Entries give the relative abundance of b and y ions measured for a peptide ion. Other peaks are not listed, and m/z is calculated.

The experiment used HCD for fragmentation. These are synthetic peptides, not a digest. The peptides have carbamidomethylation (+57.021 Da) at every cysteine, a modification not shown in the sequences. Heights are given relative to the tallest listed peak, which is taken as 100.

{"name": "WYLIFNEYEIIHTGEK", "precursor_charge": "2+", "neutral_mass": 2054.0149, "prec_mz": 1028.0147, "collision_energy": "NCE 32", "mz_array": [147.113, 333.177, 350.150, 434.225, 463.234, 571.283, 684.367, 740.359, 797.452, 926.494, 1089.557, 1218.600, 1332.643, 1479.711, 1592.796, 1705.880], "intensity_array": [3, 6, 100, 13, 53, 45, 21, 4, 13, 6, 24, 5, 27, 43, 17, 5], "ion": ["y1", "y3", "b2", "y4", "b3", "y5", "y6", "y12²⁺", "y7", "y8", "y9", "y10", "y11", "y12", "y13", "y14"]}

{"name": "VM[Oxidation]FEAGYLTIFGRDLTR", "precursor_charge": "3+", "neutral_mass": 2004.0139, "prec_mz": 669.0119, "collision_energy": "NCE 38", "mz_array": [175.119, 247.111, 276.167, 359.204, 389.251, 394.180, 432.738, 489.280, 504.278, 523.222, 539.804, 596.346, 651.281, 660.379, 677.878, 706.388, 717.400, 741.907, 806.428, 864.469, 879.962, 953.480, 977.553, 1078.600, 1191.684, 1411.769, 1482.806], "intensity_array": [47, 51, 5, 2, 59, 10, 5, 4, 9, 3, 9, 12, 2, 2, 9, 45, 3, 84, 48, 6, 100, 1, 3, 5, 3, 1, 1], "ion": ["y1", "b2", "y2", "y6²⁺", "y3", "b3", "y7²⁺", "y8²⁺", "y4", "b4", "y9²⁺", "y10²⁺", "b6", "y5", "y11²⁺", "y12²⁺", "y6", "y13²⁺", "y14²⁺", "y7", "y15²⁺", "y16²⁺", "y8", "y9", "y10", "y12", "y13"]}

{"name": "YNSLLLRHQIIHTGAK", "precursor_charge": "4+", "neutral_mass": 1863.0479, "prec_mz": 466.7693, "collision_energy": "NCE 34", "mz_array": [147.113, 218.150, 257.143, 275.171, 278.114, 365.146, 376.219, 425.254, 434.256, 451.266, 462.949, 499.283, 500.644, 502.785, 513.278, 529.654, 563.312, 567.669, 573.321, 580.836, 619.854, 626.362, 637.378, 676.396, 693.920, 739.446, 750.462, 793.978, 867.505, 1004.564], "intensity_array": [42, 6, 4, 21, 17, 3, 48, 18, 7, 4, 18, 4, 3, 5, 38, 7, 6, 3, 6, 16, 7, 32, 62, 9, 100, 13, 24, 15, 6, 5], "ion": ["y1", "y2", "y5²⁺", "y3", "b2", "b3", "y4", "y11³⁺", "y8²⁺", "b11³⁺", "y12³⁺", "b8²⁺", "y13³⁺", "y9²⁺", "y5", "y14³⁺", "b9²⁺", "y15³⁺", "b15³⁺", "y10²⁺", "b10²⁺", "y6", "y11²⁺", "b11²⁺", "y12²⁺", "y7", "y13²⁺", "y14²⁺", "y8", "y9"]}

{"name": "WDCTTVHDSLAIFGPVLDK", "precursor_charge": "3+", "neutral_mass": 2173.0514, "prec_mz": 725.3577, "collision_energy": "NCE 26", "mz_array": [147.113, 286.176, 302.114, 375.224, 551.717, 571.345, 628.366, 643.777, 775.435, 888.519, 936.980, 959.556, 994.493, 1286.547], "intensity_array": [10, 11, 13, 13, 17, 19, 69, 18, 100, 35, 43, 29, 59, 18], "ion": ["y1", "y5²⁺", "b2", "y3", "b9²⁺", "y5", "y6", "b11²⁺", "y7", "y8", "y17²⁺", "y9", "y18²⁺", "b11"]}

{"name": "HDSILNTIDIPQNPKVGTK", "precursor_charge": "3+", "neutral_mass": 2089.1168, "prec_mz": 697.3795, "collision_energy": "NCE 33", "mz_array": [147.113, 248.160, 253.093, 283.650, 305.182, 340.125, 391.196, 404.250, 453.209, 484.780, 532.345, 541.322, 566.293, 610.320, 629.398, 680.336, 743.441, 781.384, 871.500, 894.468, 968.552, 1009.495, 1122.579, 1196.663], "intensity_array": [10, 3, 14, 3, 8, 5, 19, 6, 22, 53, 3, 9, 36, 3, 40, 37, 24, 28, 9, 8, 100, 68, 17, 16], "ion": ["y1", "y2", "b2", "b5²⁺", "y3", "b3", "b7²⁺", "y4", "b4", "y9²⁺", "y5", "y10²⁺", "b5", "b11²⁺", "y6", "b6", "y7", "b7", "y8", "b8", "y9", "b9", "b10", "y11"]}

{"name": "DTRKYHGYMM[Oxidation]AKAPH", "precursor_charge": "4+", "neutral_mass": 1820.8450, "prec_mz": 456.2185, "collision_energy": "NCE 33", "mz_array": [156.077, 217.082, 226.634, 251.143, 253.130, 262.153, 324.167, 332.674, 335.671, 341.167, 373.183, 386.844, 401.204, 429.714, 452.262, 482.723, 501.278, 511.246, 523.299, 523.915, 556.266, 576.766, 579.763, 650.284, 664.341, 670.334, 685.803, 785.369, 801.375, 801.400], "intensity_array": [100, 3, 6, 1, 53, 5, 24, 2, 2, 1, 3, 13, 36, 8, 18, 3, 8, 44, 11, 6, 6, 11, 7, 9, 3, 3, 3, 2, 2, 2], "ion": ["y1", "b2", "y4²⁺", "b4²⁺", "y2", "y5²⁺", "y3", "b5²⁺", "y6²⁺", "b8³⁺", "b3", "y10³⁺", "b6²⁺", "b7²⁺", "y4", "y8²⁺", "b4", "b8²⁺", "y5", "b13³⁺", "b14³⁺", "b9²⁺", "y10²⁺", "b10²⁺", "b5", "y6", "b11²⁺", "b13²⁺", "y7", "b6"]}

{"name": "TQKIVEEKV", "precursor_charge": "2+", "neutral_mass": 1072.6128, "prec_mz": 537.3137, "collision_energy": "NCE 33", "mz_array": [118.086, 230.114, 246.181, 358.208, 375.224, 422.761, 471.293, 478.774, 504.266, 570.361, 603.335, 699.404, 716.419, 828.446, 844.514], "intensity_array": [8, 91, 44, 13, 28, 10, 34, 12, 29, 21, 34, 17, 38, 16, 100], "ion": ["y1", "b2", "y2", "b3", "y3", "y7²⁺", "b4", "b8²⁺", "y4", "b5", "y5", "b6", "y6", "b7", "y7"]}

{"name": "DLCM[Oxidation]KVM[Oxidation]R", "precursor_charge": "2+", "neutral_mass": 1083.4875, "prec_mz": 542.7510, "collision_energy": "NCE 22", "mz_array": [175.119, 229.118, 322.154, 389.149, 421.223, 428.696, 485.238, 536.184, 549.318, 664.279, 696.353, 763.348, 856.384, 910.383], "intensity_array": [9, 8, 9, 9, 11, 62, 100, 3, 11, 3, 14, 7, 12, 9], "ion": ["y1", "b2", "y2", "b3", "y3", "y6²⁺", "y7²⁺", "b4", "y4", "b5", "y5", "b6", "y6", "b7"]}

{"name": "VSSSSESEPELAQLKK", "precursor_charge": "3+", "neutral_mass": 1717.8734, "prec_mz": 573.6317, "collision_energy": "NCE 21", "mz_array": [147.113, 187.108, 274.140, 350.739, 361.172, 448.204, 463.787, 516.350, 571.824, 577.246, 587.388, 636.346, 679.862, 723.378, 766.894, 810.410, 926.567, 1142.642], "intensity_array": [1, 22, 1, 1, 1, 1, 6, 1, 3, 1, 1, 5, 11, 15, 100, 69, 4, 1], "ion": ["y1", "b2", "b3", "y6²⁺", "b4", "b5", "y8²⁺", "y4", "y10²⁺", "b6", "y5", "y11²⁺", "y12²⁺", "y13²⁺", "y14²⁺", "y15²⁺", "y8", "y10"]}

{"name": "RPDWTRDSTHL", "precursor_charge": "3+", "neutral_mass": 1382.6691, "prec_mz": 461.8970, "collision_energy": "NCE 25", "mz_array": [132.102, 254.161, 269.161, 369.188, 406.712, 457.241, 464.225, 507.741, 508.251, 558.265, 565.765, 572.267, 614.291, 626.794], "intensity_array": [23, 7, 11, 26, 3, 4, 9, 3, 31, 79, 5, 5, 10, 100], "ion": ["y1", "b2", "y2", "b3", "b6²⁺", "y4", "b7²⁺", "b8²⁺", "y8²⁺", "b9²⁺", "y9²⁺", "y5", "y10²⁺", "b10²⁺"]}

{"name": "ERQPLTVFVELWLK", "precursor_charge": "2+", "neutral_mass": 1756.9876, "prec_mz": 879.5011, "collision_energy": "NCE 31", "mz_array": [147.113, 260.197, 286.151, 412.735, 414.210, 446.276, 486.269, 535.803, 559.360, 600.325, 656.867, 688.403, 725.394, 749.906, 806.448, 814.980, 824.462, 971.531, 1070.599, 1199.642, 1312.726, 1344.793, 1498.805, 1611.889], "intensity_array": [55, 73, 21, 9, 14, 58, 27, 32, 29, 74, 28, 21, 11, 21, 10, 25, 34, 27, 23, 100, 94, 18, 44, 26], "ion": ["y1", "y2", "b2", "b7²⁺", "b3", "y3", "b8²⁺", "b9²⁺", "y4", "b10²⁺", "b11²⁺", "y5", "b6", "b12²⁺", "b13²⁺", "y13²⁺", "b7", "b8", "b9", "b10", "b11", "y11", "b12", "b13"]}

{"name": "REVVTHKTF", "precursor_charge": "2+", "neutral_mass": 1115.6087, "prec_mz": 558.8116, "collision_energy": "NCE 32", "mz_array": [267.134, 395.229, 425.748, 476.272, 585.336, 722.394, 850.489], "intensity_array": [8, 7, 100, 46, 14, 29, 7], "ion": ["y2", "y3", "b7²⁺", "b8²⁺", "b5", "b6", "b7"]}

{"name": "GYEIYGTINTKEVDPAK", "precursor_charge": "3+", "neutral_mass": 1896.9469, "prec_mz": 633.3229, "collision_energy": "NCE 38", "mz_array": [147.113, 218.150, 221.092, 315.203, 350.135, 430.230, 463.219, 501.267, 529.298, 557.809, 608.333, 636.843, 658.341, 718.375, 774.917, 786.436, 887.483, 1001.526, 1114.610, 1215.658, 1272.679, 1435.743], "intensity_array": [38, 22, 85, 100, 35, 12, 4, 5, 6, 4, 4, 8, 11, 8, 3, 10, 12, 22, 5, 1, 6, 1], "ion": ["y1", "y2", "b2", "y3", "b3", "y4", "b4", "y9²⁺", "y5", "y10²⁺", "y11²⁺", "y12²⁺", "y6", "y13²⁺", "y14²⁺", "y7", "y8", "y9", "y10", "y11", "y12", "y13"]}